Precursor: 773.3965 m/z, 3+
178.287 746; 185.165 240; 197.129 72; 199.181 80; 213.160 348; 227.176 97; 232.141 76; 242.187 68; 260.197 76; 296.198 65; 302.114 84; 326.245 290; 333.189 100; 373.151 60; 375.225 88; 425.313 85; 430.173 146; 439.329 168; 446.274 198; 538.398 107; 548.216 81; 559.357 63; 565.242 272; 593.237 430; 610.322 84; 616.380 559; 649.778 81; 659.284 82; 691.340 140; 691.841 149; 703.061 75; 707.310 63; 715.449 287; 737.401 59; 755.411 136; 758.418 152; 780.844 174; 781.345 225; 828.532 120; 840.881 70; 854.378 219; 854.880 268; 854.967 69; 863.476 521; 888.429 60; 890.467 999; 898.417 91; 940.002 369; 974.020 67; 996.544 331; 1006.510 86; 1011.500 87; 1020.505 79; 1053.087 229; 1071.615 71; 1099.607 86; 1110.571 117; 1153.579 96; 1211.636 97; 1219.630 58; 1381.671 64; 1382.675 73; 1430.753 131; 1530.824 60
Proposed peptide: N[Ammonia-loss]GFAGYPVVTEENELVGIITGR
Est. probability: 70%
Not ruled out: none close
Neutral mass: 2317.168 Da
Labelled peaks: 232.14: y2, 333.19: y3, 446.27: y4, 559.36: y5, 616.38: y6, 715.45: y7, 828.53: y8, 1071.62: y10, 1430.75: y13, 863.48: y16(2+), 302.11: b3, 373.15: b4, 430.17: b5, 593.24: b6, 888.43: b9, 854.97: y16-NH3(2+), 565.24: a6, 296.20: internal PVV

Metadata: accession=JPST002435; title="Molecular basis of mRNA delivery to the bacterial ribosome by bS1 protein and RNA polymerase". The sample comes from Escherichia coli. The sample: fraction: peptide SEC fraction 7. Enzyme used for proteolysis: trypsin. Instrument: Orbitrap Fusion Lumos (fragmentation by HCD).